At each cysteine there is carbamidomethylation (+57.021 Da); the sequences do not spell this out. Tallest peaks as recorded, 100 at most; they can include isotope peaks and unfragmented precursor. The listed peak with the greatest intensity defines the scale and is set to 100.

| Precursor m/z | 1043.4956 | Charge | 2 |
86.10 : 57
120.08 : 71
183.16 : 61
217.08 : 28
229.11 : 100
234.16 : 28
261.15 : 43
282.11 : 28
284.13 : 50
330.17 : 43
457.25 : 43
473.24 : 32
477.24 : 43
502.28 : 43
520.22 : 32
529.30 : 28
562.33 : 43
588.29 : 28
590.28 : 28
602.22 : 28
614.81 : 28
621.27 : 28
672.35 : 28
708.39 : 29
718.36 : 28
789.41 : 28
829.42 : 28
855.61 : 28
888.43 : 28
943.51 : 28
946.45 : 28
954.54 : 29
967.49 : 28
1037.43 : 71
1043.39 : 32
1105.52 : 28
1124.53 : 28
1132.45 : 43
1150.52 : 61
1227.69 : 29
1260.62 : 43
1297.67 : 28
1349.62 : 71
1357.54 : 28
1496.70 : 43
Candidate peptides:
1. FLTDLFAQLTDEATDEEK: 90%
Elemental formula: C92H140N20O35; Mass error: -1.1 ppm; Bonds covered: 7 of 17; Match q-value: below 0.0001; Protein match: Serine/threonine-protein phosphatase 4 regulatory subunit 3A (PPP4R3A, Q6IN85); Organism: Homo sapiens; Precursor neutral mass: 2084.977 Da; Order not fixed by the main ion series: F1-D4, A7-Q8, T10-A13, D15-K18
Peak assignments: 86.10 imm. L/I, 120.08 imm. F, 477.24 b4, 520.22 y4, 621.27 y5, 1037.43 y9, 1150.52 y10, 1349.62 y12, 1496.70 y13

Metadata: The sample analysed here came from Homo sapiens. Digested with trypsin. Acquired on TripleTOF 5600.